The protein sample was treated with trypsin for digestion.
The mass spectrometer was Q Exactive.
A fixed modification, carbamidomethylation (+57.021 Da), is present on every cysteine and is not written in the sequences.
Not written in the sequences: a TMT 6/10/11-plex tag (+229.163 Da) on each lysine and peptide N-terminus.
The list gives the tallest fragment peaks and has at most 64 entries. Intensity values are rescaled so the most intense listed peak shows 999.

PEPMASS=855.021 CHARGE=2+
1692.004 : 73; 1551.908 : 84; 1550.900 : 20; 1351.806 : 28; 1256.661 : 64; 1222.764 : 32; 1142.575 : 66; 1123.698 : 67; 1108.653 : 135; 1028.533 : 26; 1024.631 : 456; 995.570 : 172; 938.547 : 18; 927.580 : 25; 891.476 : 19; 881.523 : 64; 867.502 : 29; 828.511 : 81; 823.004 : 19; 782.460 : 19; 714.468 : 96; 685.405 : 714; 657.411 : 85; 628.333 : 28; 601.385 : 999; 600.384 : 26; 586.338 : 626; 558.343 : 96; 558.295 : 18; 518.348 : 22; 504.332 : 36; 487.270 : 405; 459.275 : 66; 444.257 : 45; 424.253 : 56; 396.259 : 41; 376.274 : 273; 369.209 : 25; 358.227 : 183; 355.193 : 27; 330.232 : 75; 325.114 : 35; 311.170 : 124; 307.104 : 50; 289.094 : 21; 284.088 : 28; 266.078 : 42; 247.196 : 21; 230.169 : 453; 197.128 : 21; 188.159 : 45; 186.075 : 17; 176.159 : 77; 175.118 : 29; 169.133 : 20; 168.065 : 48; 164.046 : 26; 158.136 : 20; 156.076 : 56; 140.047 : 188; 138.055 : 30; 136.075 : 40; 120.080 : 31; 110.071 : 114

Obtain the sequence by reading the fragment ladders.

Precursor at m/z 855.021 and 2+, hence neutral mass 1708.027 Da.

y ions read from the C-terminal end; the starting point is water plus a proton (19.018):
y1 376.274: +357.256 = K(+229.16)
y2 504.332: +128.058 = Q
y3 601.385: +97.053 = P
y4 714.468: +113.083 = L/I
y5 828.511: +114.043 = N
y6 927.580: +99.069 = V
y7 1024.631: +97.051 = P
y8 1123.698: +99.067 = V
y9 1222.764: +99.066 = V
y10 1351.806: +129.042 = E
MH+ minus the last y ion: 357.23 = Q with the terminal +229.16

b ladder (N-terminus first), start = proton (1.007):
b1 358.227: +357.220 = Q with the terminal +229.16
b2 487.270: +129.043 = E
b3 586.338: +99.068 = V
b4 685.405: +99.067 = V
b5 782.460: +97.055 = P
b6 881.523: +99.063 = V
b7 995.570: +114.047 = N
b8 1108.653: +113.083 = L/I
From the final b ion to the whole peptide (MH+ minus water): 582.37 = a stretch of undetermined residues

The peptide that matches is QEVVPVNIPQK, with a calculated mass of 1708.029 Da. The ladders do not distinguish L from I.

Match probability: 99%
Annotated peaks: 601.39 [y3]; 685.41 [b4]; 586.34 [b3]; 1024.63 [y7]; 230.17 [intact tag]; 487.27 [b2]; 376.27 [y1]; 358.23 [b1]; 995.57 [b7]; 1108.65 [b8]; 311.17 [int(PVN)]; 714.47 [y4]; 558.34 [a3]; 657.41 [a4]; 828.51 [y5]; 330.23 [a1]; 1123.70 [y8]; 459.28 [a2]; 881.52 [b6]; 424.25 [int(PVNI)]; 504.33 [y2]; 1222.76 [y9]; 1351.81 [y10]; 927.58 [y6]; 197.13 [int(VP)]; 169.13 [int(VP-CO)]; 782.46 [b5]